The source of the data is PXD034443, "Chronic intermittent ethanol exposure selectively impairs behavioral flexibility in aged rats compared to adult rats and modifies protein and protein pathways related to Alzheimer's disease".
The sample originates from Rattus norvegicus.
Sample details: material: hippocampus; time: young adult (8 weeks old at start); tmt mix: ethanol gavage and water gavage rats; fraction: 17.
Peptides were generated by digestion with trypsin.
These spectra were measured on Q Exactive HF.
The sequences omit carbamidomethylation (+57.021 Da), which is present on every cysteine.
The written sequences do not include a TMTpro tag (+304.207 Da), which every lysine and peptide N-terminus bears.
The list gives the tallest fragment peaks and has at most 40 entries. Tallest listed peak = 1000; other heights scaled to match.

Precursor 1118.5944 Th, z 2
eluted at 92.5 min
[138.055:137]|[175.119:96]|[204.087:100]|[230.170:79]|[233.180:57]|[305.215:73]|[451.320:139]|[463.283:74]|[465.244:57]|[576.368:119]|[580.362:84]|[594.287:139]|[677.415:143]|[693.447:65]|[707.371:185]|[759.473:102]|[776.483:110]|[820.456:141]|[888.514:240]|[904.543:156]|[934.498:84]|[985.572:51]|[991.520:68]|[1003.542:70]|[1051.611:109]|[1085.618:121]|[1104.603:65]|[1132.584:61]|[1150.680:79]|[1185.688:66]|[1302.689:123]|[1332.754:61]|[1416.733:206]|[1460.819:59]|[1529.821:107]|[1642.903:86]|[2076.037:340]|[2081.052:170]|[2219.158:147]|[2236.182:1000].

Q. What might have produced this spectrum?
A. CELINGIEDESVALTLR
Posterior probability: 99%
Lower-ranked matches: n/a

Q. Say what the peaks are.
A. 175.119 = y1 | 305.215 = tag ion | 465.244 = b1 | 594.287 = b2 | 707.371 = b3 | 759.473 = y7 | 820.456 = b4 | 888.514 = y8 | 934.498 = b5 | 991.520 = b6 | 1003.542 = y9 | 1104.603 = b7 | 1132.584 = y10 | 1302.689 = y12 | 1416.733 = y13 | 1529.821 = y14 | 1642.903 = y15 | 2236.182 = parent
Probably co-isolated: SALTVQFVTGSFIEK/2 at m/z 1118.15, with 451.320 = y1 | 463.283 = b2 | 576.368 = b3 | 580.362 = y2 | 677.415 = b4 | 693.447 = y3 | 776.483 = b5 | 904.543 = b6 | 1051.611 = b7 | 1085.618 = y7 | 1150.680 = b8